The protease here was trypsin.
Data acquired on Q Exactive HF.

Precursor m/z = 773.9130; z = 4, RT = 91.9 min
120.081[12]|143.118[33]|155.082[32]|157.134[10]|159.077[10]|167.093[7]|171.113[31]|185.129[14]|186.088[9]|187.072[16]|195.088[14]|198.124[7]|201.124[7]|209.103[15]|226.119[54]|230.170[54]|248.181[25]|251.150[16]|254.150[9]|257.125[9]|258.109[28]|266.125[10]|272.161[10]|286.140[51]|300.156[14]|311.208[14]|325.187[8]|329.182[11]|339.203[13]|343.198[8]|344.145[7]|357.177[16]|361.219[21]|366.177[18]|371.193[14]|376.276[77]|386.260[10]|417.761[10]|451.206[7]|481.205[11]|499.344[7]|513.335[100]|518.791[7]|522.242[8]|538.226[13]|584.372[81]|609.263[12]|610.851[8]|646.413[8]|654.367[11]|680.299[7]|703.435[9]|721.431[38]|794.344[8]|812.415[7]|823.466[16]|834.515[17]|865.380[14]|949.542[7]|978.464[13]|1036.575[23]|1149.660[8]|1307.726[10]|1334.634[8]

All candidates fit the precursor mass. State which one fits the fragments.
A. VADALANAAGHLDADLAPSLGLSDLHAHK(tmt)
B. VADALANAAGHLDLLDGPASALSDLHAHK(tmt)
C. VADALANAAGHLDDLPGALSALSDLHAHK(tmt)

Option C: VADALANAAGHLDDLPGALSALSDLHAHK(tmt). b and y ions with a match: 14 for A, 17 for B and 19 for C.

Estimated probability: 99%
Peak annotations: 376.276 (y1) | 513.335 (y2) | 584.372 (y3) | 721.431 (y4) | 361.219 (y4++) | 834.515 (y5) | 417.761 (y5++) | 949.542 (y6) | 1036.575 (y7) | 518.791 (y7++) | 1149.660 (y8) | 610.851 (y9++) | 1307.726 (y10) | 654.367 (y10++) | 823.466 (y14++) | 171.113 (b2) | 286.140 (b3) | 357.177 (b4) | 1334.634 (b14) | 143.118 (a2) | 329.182 (a4) | 155.082 (internal PG) | 157.134 (internal AL-CO) | 159.077 (internal SA) | 167.093 (internal GH-CO) | 185.129 (internal AL) | 186.088 (internal AN) | 187.072 (internal AD) | 195.088 (internal GH) | 201.124 (internal LS) | 209.103 (internal HA) | 226.119 (internal PGA) | 251.150 (internal HL) | 254.150 (internal ALS-H2O) | 257.125 (internal ANA) | 258.109 (internal ADA) | 266.125 (internal AGH) | 272.161 (internal ALS) | 300.156 (internal DAL) | 339.203 (internal LPGA) | 343.198 (internal ALSA) | 344.145 (internal LDD) | 366.177 (internal HLD) | 371.193 (internal ADAL) | 481.205 (internal HLDD) | 230.170 (cleaved tag)